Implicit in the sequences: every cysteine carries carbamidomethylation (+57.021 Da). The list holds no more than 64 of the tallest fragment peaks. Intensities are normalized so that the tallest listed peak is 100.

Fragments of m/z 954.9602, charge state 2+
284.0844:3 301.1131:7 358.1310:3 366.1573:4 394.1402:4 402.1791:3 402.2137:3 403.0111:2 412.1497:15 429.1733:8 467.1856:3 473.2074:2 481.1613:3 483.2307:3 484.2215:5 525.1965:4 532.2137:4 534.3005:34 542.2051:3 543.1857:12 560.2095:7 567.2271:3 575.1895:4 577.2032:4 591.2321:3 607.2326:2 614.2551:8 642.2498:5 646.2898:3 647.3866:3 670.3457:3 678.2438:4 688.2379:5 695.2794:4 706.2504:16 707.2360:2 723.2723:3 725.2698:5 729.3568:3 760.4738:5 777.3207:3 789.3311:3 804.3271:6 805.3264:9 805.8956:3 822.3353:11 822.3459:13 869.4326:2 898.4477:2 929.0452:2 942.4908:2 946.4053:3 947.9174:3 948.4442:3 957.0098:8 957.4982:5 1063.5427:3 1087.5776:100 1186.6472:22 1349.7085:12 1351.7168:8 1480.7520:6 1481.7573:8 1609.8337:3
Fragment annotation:
534.3005 → y4
647.3866 → y5 +L
760.4738 → y6 +L
1087.5776 → y9 +PDD
1186.6472 → y10 +V
1349.7085 → y11 +Y
1480.7520 → y12 +M
869.4326 → y15 2+ +EGA
301.1131 → b3 +NGE
358.1310 → b4 +G
429.1733 → b5 +A
560.2095 → b6 +M
723.2723 → b7 +Y
822.3459 → b8 +V
284.0844 → b3-NH3
412.1497 → b5-NH3
542.2051 → b6-H2O
543.1857 → b6-NH3
706.2504 → b7-NH3
804.3271 → b8-H2O
805.3264 → b8-NH3
695.2794 → a7
1481.7573 → y12 M+1
Assignment: NGEGAMYVPDDLLPVYR (secure)
Molecular formula: C85H129N21O27S
Calculated monoisotopic mass: 1907.9087 Da
Bond coverage: 10 of 16
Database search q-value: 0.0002

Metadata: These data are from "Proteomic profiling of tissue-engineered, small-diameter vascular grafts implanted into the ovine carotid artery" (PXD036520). Species of origin: Ovis aries. enzyme=trypsin. Instrument of acquisition: timsTOF Pro.